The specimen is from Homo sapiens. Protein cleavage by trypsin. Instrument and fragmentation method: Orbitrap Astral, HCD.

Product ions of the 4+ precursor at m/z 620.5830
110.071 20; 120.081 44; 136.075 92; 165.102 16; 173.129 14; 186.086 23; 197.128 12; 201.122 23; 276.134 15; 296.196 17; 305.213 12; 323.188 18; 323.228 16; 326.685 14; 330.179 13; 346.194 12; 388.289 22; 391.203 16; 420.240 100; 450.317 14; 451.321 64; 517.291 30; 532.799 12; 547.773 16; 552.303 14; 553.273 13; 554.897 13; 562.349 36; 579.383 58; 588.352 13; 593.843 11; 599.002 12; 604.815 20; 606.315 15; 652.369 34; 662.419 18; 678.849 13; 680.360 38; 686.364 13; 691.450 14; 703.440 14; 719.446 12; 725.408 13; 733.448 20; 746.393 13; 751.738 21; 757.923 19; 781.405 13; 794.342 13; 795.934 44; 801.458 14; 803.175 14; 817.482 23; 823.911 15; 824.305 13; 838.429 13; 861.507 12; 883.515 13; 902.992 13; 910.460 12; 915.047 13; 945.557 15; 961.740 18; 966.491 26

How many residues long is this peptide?
16 residues long.

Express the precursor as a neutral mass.
Neutral mass: 2478.303 Da; formula: (m/z − 1.00728) × 4.

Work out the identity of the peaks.
F immonium 120.081
Y immonium 136.075
internal-IS-CO 173.129
internal-GQ 186.086
internal-IS 201.122
internal-FQ 276.134
cleaved tag 305.213
b1 420.240
y1 451.321
b2 517.291
y2-NH3 562.349
y2 579.383
a3 652.369
y3-CH4SO 662.419
b3 680.360
b4 781.405
b5 838.429
b6 966.491

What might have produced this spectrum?
1. [+304.2071]-DPYTGQQISLFQAM[+15.9949]QK[+304.2071]	0.99

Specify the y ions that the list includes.
y1 and y2.

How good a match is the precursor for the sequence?
m/z (calc) = 620.5841; error = -1.8 ppm.

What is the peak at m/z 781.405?
m/z 781.405: b4, the first 4 residues (DPYT), charge 1+.